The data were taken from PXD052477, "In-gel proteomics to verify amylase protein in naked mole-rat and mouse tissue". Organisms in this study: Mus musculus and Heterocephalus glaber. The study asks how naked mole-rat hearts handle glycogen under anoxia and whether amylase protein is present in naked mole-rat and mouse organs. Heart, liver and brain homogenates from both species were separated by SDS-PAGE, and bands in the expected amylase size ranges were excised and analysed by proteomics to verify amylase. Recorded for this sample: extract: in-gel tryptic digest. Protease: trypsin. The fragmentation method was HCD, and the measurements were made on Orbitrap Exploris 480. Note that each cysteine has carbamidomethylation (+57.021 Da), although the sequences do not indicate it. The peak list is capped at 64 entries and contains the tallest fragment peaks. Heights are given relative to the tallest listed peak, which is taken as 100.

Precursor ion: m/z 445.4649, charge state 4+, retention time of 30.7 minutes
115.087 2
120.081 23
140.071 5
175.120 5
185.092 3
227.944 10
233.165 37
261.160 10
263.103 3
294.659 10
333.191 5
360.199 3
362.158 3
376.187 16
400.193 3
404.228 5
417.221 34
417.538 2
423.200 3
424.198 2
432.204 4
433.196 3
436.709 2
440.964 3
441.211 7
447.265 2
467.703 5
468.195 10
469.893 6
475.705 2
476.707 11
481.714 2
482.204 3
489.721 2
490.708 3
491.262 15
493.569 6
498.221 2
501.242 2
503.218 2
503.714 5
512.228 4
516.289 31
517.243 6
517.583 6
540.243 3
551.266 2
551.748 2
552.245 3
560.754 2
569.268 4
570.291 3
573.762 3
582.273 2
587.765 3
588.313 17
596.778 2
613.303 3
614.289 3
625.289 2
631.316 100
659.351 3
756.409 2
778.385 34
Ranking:
#1 QTAASAGLVDAPAPSAASR with a calcium ion in place of two protons (+37.947 Da); the site is not settled, probability 90%
Protein's organism: Mus musculus
Measured neutral mass: 1777.830 Da
What each peak is:
ion	m/z
y1 +R	175.120
y3 +AS	333.191
y4 +A	404.228
y5 +S	491.262
y6 +P	588.313
y6^2+	294.659
y7 +A	659.351
y8 +P	756.409
y10^2+ +D(ca)A	490.708
y11^2+ +V	540.243
y12^2+ +L	596.778
y13^2+ +G	625.289
y6-H2O	570.291
y10-H2O^2+	481.714
y10-NH3^2+	482.204
b7-H2O	569.268
parent-H2O^4+	440.964
parent-NH3^4+	441.211